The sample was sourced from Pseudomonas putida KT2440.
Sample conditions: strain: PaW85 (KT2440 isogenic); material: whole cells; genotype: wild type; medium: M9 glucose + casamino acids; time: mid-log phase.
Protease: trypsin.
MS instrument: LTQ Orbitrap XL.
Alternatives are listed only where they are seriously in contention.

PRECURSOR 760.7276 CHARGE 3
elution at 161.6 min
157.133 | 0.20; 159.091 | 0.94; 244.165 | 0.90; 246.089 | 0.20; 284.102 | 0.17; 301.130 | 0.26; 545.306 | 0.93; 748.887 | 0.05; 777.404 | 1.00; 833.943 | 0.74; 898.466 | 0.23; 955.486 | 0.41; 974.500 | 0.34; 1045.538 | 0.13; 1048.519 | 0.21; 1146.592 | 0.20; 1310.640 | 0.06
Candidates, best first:
- AIWNELGGNIQGGDRIENVPK [probable]
Calculated mass: 2279.1658 Da
Backbone bonds with an ion: 8 of 20
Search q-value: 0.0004
Order taken from the database: A1-I2, G8-G13, D14-V19, P20-K21
Peaks accounted for:
* 157.13 = a2+
* 159.09 = Imm-W
* 244.17 = y2+
* 301.13 = internal-WN
* 748.89 = y14++
* 777.40 = y15++
* 833.94 = y16++
* 898.47 = y17++
* 955.49 = y18++
* 1048.52 = y19++
* 1310.64 = b13+